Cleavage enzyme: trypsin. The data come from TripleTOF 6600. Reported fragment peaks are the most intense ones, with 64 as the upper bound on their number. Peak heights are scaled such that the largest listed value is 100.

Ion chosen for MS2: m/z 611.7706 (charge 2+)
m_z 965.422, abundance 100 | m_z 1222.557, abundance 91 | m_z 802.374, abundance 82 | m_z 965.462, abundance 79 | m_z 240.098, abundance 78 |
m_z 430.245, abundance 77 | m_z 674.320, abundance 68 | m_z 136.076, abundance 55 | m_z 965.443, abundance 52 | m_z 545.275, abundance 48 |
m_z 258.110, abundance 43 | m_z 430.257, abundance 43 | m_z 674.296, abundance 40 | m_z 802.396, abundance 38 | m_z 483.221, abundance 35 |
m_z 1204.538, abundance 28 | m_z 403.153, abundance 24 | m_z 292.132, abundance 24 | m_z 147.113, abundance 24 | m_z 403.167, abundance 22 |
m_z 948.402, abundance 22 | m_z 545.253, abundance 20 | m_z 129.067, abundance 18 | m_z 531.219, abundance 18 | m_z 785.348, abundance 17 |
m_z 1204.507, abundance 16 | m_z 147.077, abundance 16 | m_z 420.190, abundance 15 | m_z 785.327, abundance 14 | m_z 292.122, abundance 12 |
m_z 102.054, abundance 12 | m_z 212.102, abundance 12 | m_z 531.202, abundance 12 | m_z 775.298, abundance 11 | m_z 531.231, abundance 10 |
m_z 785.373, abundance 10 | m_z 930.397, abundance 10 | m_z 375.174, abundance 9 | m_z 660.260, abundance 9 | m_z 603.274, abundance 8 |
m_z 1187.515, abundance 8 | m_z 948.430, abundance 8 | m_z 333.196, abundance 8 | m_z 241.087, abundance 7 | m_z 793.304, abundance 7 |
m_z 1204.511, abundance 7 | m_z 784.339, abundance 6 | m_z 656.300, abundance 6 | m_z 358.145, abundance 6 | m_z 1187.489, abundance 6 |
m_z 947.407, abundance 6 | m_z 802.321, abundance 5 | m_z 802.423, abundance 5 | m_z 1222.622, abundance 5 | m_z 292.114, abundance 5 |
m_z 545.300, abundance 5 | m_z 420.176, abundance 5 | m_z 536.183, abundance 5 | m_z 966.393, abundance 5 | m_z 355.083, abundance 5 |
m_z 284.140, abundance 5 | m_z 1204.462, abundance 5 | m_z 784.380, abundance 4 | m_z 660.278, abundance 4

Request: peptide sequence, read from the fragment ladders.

For the precursor at m/z 611.7706 in charge state 2+, the neutral mass is 1221.527 Da.

y ladder from the C-terminus, baseline water + proton = 19.018:
y1 147.113: +128.095 = K
y2 333.196: +186.083 = W
y3 430.245: +97.049 = P
y4 545.275: +115.030 = D
y5 674.320: +129.045 = E
y6 802.374: +128.054 = Q
y7 965.443: +163.069 = Y
Between the last y ion and the whole peptide (MH+): 257.09 = a gap that may be C(+57.02) + P, or E + Q (this step gives no order)

b series, read from the N-terminus, beginning at a proton (1.007):
b2 258.110: +257.103 = a gap that may be A + W, or C(+57.02) + P, or E + Q (this step gives no order)
b 793.304: +535.194 = a gap, not read here
Delta (MH+ - H2O - last b): 411.22 = a gap, not read here

Reading, N- to C-terminus: [257.103 Da]YQEDPWK (unresolved stretches are given as masses).

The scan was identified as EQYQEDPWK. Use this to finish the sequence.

The gap of 257.103 is EQ, calculated 257.101.
The whole peptide comes to 1221.530 Da, against 1221.527 measured.

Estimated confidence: 99%
Identified fragments:
102.054 a1
136.076 immonium Y
147.113 y1
240.098 b2-H2O
241.087 b2-NH3
258.110 b2
284.140 int PW
292.132 int QY
333.196 y2
403.167 b3-H2O
420.190 int QYQ
430.245 y3
483.221 y7(2+)
531.219 b4-H2O
545.275 y4
603.274 p-NH3(2+)
656.300 y5-H2O
660.260 b5-H2O
674.320 y5
775.298 b6-H2O
784.380 y6-H2O
785.348 y6-NH3
793.304 b6
802.374 y6
948.402 y7-NH3
965.443 y7